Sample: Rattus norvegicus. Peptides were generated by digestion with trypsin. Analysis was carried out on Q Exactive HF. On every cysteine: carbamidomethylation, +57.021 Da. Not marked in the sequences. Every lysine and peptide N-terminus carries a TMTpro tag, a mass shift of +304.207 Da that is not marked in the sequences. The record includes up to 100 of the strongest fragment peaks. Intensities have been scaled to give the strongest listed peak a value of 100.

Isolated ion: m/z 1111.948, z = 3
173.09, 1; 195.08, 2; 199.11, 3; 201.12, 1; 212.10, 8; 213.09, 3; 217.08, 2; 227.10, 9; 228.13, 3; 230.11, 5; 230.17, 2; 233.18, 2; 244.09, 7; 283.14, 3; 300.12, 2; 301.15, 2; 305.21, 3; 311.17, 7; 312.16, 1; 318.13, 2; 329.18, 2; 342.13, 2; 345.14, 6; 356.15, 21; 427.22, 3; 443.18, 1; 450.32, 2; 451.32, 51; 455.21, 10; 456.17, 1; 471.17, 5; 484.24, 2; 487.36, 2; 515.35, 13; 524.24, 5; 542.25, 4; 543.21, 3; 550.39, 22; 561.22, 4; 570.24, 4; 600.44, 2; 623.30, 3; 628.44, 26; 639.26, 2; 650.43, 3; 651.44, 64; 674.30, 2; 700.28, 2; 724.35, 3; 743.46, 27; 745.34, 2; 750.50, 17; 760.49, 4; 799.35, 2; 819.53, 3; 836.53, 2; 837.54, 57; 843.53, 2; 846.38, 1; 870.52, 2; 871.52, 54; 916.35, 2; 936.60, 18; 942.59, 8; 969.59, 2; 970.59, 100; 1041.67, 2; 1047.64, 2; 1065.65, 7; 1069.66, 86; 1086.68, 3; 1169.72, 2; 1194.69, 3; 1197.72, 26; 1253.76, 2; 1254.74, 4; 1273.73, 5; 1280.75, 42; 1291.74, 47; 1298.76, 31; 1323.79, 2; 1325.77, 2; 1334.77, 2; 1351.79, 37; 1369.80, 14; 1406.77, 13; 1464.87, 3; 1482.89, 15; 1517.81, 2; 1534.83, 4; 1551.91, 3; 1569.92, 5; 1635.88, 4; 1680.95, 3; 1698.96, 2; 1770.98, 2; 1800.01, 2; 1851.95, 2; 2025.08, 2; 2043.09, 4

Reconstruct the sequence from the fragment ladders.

Neutral precursor mass: 3332.822 Da, from m/z 1111.948 at charge 3+.

Reading the y ions from the C-terminus, with water plus a proton (19.018) as the start:
y1 451.32: +432.30 = K(+304.21)
y2 550.39: +99.07 = V
y3 651.44: +101.05 = T
y4 750.50: +99.06 = V
y5 837.54: +87.04 = S
y6 936.60: +99.06 = V
y7 1065.65: +129.05 = E
y8 1194.69: +129.04 = E
y9 1291.74: +97.05 = P
y10 1406.77: +115.03 = D
y11 1534.83: +128.06 = Q
y12 1635.88: +101.05 = T
y14 1851.95: +216.07 = a gap that could be D + T, or E + S
End of the y ladder to MH+: 1481.88 = a stretch that the mass alone does not identify

In the b series, reading runs from the N-terminus and begins at a proton (1.007):
b2 515.35: +514.34 = a gap that could be L/I + P, after taking off the terminal +304.21
b3 628.44: +113.09 = L/I
b4 743.46: +115.02 = D
b5 871.52: +128.06 = Q
b6 970.59: +99.07 = V
b7 1069.66: +99.07 = V
b8 1197.72: +128.06 = Q
b9 1298.76: +101.04 = T
b10 1369.80: +71.04 = A
b11 1482.89: +113.09 = L/I
b12 1569.92: +87.03 = S
b13 1698.96: +129.04 = E
b14 1800.01: +101.05 = T
b16 2043.09: +243.08 = a gap that could be D + Q, or E + N

Combined: [514.34]LDQVVQTALSETQDPEEVSVTVK. These steps give only the mass of each gap. Any L could be I.

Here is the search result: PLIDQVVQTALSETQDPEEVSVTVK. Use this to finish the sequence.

- (tmtpro)-PL: calculated 514.344, observed 514.34
Calculated mass 3332.821 Da; observed 3332.822 Da.

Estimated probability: 99%
Annotation:
internal TA: 173.09
internal PE-CO: 199.11
internal LS: 201.12
internal QT-H2O: 212.10
internal DP: 213.09
internal SE: 217.08
internal PE: 227.10
internal QV: 228.13
internal QT: 230.11
internal DQ: 244.09
internal QTA-H2O: 283.14
internal SET-H2O: 300.12
internal QTA: 301.15
tag ion: 305.21
internal VQT-H2O: 311.17
internal SET: 318.13
internal VQT: 329.18
internal DPE: 342.13
internal TQD: 345.14
internal PEE: 356.15
y1: 451.32
internal PEEV: 455.21
internal DPEE: 471.17
a2: 487.36
b2: 515.35
internal PEEVS: 542.25
y2: 550.39
a3: 600.44
b3: 628.44
y3: 651.44
b4: 743.46
y4: 750.50
y5-H2O: 819.53
y5: 837.54
a5: 843.53
b5: 871.52
y6: 936.60
a6: 942.59
b6: 970.59
a7: 1041.67
y7-H2O: 1047.64
y7: 1065.65
b7: 1069.66
a8: 1169.72
y8: 1194.69
b8: 1197.72
y9-H2O: 1273.73
b9-H2O: 1280.75
y9: 1291.74
b9: 1298.76
b10-H2O: 1351.79
b10: 1369.80
y10: 1406.77
b11-H2O: 1464.87
b11: 1482.89
y11-NH3: 1517.81
y11: 1534.83
b12-H2O: 1551.91
b12: 1569.92
y12: 1635.88
b13-H2O: 1680.95
b13: 1698.96
b14: 1800.01
y14: 1851.95
b16-H2O: 2025.08
b16: 2043.09